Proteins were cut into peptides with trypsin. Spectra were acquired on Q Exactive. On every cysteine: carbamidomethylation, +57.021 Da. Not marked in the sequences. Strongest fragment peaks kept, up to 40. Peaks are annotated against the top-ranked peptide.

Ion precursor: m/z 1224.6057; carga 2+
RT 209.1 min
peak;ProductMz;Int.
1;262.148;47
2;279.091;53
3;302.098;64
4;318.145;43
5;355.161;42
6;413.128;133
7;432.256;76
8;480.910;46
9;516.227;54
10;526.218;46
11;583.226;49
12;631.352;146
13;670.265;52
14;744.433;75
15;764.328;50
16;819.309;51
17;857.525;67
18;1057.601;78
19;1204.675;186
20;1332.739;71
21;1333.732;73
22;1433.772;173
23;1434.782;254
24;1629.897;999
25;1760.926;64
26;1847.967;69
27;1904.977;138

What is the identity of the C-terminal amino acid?
That is arginine (R).

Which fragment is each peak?
262.148 (y2), 302.098 (internal-GED), 413.128 (b4-H2O), 432.256 (y4), 526.218 (b5-H2O), 583.226 (b6-H2O), 631.352 (y6), 670.265 (b7-H2O), 744.433 (y7), 819.309 (b8), 857.525 (y8), 1057.601 (y10), 1204.675 (y11), 1332.739 (y12), 1333.732 (y12 isotope), 1433.772 (y13), 1434.782 (y13 isotope), 1629.897 (y15), 1760.926 (y16), 1847.967 (y17), 1904.977 (y18)

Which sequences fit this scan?
EGEDLGSMPVTQFAELLAQAVSR
Confidence: very high, 99%
Other candidates: none found

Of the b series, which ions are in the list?
b8.

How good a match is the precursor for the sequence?
Against the calculated m/z of 1224.6074, the error is -1.4 ppm.